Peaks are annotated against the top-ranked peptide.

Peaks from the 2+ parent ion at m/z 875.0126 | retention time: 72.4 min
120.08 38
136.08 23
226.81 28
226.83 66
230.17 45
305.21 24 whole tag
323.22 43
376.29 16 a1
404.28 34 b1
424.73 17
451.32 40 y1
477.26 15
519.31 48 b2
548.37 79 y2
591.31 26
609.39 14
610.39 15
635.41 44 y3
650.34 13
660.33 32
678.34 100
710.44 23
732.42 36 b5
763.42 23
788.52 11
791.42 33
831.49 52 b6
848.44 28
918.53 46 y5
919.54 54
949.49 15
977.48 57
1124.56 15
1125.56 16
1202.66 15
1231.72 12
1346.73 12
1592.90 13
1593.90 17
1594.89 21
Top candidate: [+304.2071]-VN[+0.9840]GGVVPWSPK[+304.2071], very strong, 99%
Modifications: a TMTpro tag on the N-terminus, deamidation on N2 and a TMTpro tag on K11
Monoisotopic mass: 1748.0118 Da
Precursor error: -0.7 ppm
Bond coverage: 7 of 10
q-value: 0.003
Observed mass: 1748.011 Da
Order not shown by the fragments: G3-V5, P7-W8

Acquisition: Digested with trypsin. Instrument = Orbitrap Fusion Lumos.